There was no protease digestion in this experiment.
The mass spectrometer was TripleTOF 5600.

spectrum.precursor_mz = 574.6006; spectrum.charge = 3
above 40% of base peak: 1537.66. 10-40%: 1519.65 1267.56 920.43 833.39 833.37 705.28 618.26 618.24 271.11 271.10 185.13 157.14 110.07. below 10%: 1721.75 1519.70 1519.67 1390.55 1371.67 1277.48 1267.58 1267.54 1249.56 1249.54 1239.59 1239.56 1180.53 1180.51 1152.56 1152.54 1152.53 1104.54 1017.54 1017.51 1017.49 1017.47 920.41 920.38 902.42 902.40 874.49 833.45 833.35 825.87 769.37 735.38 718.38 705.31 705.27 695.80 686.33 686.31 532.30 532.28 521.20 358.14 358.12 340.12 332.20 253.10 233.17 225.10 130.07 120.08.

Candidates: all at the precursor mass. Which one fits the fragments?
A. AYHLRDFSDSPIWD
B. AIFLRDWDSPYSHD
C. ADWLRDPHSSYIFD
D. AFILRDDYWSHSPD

The answer is B.

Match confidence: firm, 99%
Peak labels: immonium F 120.08, a2 157.14, b2 185.13, y2-H2O 253.10, y2 271.11, b3 332.20, y3-H2O 340.12, y3 358.14, y4 521.20, y5 618.26, y11++ 695.80, y6 705.28, y13++ 825.87, b8 1017.51, b9 1104.54, y12-H2O 1519.67, y12 1537.66